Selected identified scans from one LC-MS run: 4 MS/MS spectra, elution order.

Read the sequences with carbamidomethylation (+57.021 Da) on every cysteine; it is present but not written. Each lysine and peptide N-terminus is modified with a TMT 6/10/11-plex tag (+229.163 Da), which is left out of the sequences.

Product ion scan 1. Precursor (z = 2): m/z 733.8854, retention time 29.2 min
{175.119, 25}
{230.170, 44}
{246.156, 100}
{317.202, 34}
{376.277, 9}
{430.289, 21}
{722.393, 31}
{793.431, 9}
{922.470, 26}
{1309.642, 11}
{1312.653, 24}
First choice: SLYEAELADAR
Estimated confidence: 99%
Formula: C61[13C]4H104N15[15N]O22
Mass error: -3.6 ppm
Matched intensity: 87%
Peak labels: 175.119: y1, 230.170: intact tag, 246.156: y2, 317.202: b1, 430.289: b2, 722.393: b4, 793.431: b5, 922.470: b6

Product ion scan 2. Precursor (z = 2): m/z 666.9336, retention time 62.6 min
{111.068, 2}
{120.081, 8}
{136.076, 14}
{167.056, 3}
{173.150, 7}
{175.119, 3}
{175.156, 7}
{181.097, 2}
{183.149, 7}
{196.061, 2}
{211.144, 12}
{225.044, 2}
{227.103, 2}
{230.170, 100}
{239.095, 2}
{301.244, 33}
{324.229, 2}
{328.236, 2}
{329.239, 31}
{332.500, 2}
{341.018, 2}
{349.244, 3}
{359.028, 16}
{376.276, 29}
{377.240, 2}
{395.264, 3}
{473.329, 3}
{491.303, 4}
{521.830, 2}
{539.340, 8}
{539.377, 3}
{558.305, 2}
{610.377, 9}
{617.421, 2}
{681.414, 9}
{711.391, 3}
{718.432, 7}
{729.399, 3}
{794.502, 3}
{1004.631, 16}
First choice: VPLLAAYK
Estimated confidence: 99%
Formula: C59[13C]8H111N11[15N]2O14
Mass error: -4.2 ppm
Matched intensity: 75%
Peak labels: 136.076: imm. Y, 183.149: int(PL-CO), 211.144: int(PL), 230.170: intact tag, 301.244: a1, 324.229: int(PLL), 329.239: b1, 376.276: y1, 395.264: int(PLLA), 539.340: y2, 539.377: b3, 610.377: y3, 681.414: y4, 794.502: y5, 1004.631: y7

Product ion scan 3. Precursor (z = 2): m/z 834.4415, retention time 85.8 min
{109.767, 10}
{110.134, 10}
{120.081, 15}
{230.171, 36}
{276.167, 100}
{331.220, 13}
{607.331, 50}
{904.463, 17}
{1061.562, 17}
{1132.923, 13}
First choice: TFEPAEFIIDTR
Estimated confidence: 90%
Formula: C74[13C]4H119N16[15N]O23
Mass error: -5.1 ppm
Matched intensity: 88%
Peak labels: 120.081: imm. F, 230.171: intact tag, 276.167: y2, 331.220: b1, 607.331: b3, 904.463: b6, 1061.562: y9

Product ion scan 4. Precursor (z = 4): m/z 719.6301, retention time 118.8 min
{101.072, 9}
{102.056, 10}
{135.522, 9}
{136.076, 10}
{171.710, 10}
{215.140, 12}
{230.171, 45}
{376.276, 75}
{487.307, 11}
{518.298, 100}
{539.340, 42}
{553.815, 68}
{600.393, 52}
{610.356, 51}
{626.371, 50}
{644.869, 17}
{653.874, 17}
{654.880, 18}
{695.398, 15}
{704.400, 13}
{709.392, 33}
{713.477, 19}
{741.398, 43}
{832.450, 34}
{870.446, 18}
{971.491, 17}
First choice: KAFDDAISELDQLTEDSYK
Estimated confidence: 99%
Formula: C119[13C]12H206N25[15N]3O43
Mass error: -6.7 ppm
Matched intensity: 82%
Peak labels: 101.072: imm. Q, 102.056: imm. E, 136.076: imm. Y, 215.140: int(LT), 230.171: intact tag, 376.276: y1, 518.298: b5++, 539.340: y2, 553.815: b6++, 610.356: b7++, 626.371: y3, 644.869: b8-H2O++, 653.874: b8++, 709.392: b9-H2O++, 741.398: y4, 832.450: b11++, 870.446: y5, 971.491: y6

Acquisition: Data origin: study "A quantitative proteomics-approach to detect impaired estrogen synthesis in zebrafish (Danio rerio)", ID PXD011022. The sample comes from Danio rerio. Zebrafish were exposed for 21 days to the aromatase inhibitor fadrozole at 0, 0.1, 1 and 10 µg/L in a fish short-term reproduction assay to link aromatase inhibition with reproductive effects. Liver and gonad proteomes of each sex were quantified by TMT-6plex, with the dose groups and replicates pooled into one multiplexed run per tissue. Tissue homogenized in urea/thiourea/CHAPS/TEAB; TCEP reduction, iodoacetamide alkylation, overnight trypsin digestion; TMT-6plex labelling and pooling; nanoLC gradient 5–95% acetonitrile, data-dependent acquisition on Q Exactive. Experimental condition: material: testis; time: 21 days exposure. The enzyme used for digestion was trypsin. These spectra were measured on Q Exactive.